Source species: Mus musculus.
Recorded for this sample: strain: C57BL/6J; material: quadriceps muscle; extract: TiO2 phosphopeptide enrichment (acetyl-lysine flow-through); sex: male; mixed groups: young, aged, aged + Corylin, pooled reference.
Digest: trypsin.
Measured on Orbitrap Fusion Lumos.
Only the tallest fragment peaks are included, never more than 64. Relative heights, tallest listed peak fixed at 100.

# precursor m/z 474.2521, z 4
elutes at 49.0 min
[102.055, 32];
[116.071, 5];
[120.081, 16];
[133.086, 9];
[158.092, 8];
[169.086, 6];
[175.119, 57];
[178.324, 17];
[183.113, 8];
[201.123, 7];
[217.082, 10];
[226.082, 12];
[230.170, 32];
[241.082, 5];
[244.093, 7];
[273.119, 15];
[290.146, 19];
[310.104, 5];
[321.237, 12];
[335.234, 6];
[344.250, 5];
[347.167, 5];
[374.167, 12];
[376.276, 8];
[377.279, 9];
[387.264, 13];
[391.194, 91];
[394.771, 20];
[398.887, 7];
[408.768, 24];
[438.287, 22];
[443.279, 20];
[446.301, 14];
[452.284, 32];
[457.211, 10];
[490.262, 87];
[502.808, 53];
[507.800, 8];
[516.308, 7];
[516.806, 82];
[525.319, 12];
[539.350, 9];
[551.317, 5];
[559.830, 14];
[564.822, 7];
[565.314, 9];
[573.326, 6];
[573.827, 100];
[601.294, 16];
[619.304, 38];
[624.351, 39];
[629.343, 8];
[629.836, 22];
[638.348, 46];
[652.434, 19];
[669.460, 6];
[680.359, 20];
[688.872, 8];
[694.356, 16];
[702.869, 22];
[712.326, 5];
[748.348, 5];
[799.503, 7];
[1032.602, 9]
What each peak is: 175.119: y1 +R | 290.146: y2 +D | 391.194: y3 +T | 490.262: y4 +V | 619.304: y5 +E | 748.348: y6 +E | 669.460: b4 | 335.234: b4++ | 408.768: b5++ +F | 452.284: b6++ +S | 1032.602: b7 +E | 516.806: b7++ | 573.827: b8++ +N | 638.348: b9++ +E | 702.869: b10++ +E | 158.092: y1-NH3 | 273.119: y2-NH3 | 374.167: y3-NH3 | 601.294: y5-H2O | 539.350: b3-NH3 | 652.434: b4-NH3 | 799.503: b5-NH3 | 443.279: b6-H2O++ | 507.800: b7-H2O++ | 564.822: b8-H2O++ | 565.314: b8-NH3++ | 629.343: b9-H2O++ | 629.836: b9-NH3++ | 694.356: b10-NH3++ | 183.113: internal VT-H2O | 201.123: internal VT | 217.082: internal SE | 226.082: internal EN-H2O | 244.093: internal EN | 102.055: immonium E | 120.081: immonium F | 230.170: tag ion
Likeliest peptide: (tmt)-RIGIFSENEEVTDR (confident)
Modified residues: a TMT 6/10/11-plex tag on the N-terminus
Calculated mass: 1892.9795 Da
Mass error: -0.1 ppm
Intensity explained: 73%
Bond coverage: 10 of 13
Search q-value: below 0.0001
Source protein: Sarcoplasmic/endoplasmic reticulum calcium ATPase 1 (Atp2a1, Q8R429)
Location: 638-651
Neutral mass: 1892.979 Da
Residues whose order the peaks leave open: R1-I4